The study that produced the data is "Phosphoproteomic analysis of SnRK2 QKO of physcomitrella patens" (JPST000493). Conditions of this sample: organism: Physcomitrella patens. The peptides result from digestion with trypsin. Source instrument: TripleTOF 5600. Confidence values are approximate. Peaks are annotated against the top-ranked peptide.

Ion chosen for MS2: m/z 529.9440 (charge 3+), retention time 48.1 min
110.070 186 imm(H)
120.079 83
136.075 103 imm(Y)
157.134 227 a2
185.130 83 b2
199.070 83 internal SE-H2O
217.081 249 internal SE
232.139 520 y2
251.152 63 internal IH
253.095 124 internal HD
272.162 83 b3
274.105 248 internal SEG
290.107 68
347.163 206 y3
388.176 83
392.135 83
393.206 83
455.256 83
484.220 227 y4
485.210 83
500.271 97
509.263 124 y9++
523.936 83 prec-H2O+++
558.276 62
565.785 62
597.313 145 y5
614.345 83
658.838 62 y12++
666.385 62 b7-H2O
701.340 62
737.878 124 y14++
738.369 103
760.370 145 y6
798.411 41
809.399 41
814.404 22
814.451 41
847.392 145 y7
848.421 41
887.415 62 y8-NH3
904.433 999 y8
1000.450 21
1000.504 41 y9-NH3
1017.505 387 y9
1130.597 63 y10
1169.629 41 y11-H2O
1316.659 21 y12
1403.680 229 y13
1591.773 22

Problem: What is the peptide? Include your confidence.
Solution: IASEGLIGSYIHDGR
Probability correct: 0.99

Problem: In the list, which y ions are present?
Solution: y2, y3, y4, y5, y6, y7, y8, y9, y10, y12, y13 and y14.

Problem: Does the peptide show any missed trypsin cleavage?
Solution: None were missed.

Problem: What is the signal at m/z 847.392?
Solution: m/z: 847.392 | Ion: y7 | Description: the last 7 residues (SYIHDGR), charge 1+

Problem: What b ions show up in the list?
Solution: b2 and b3.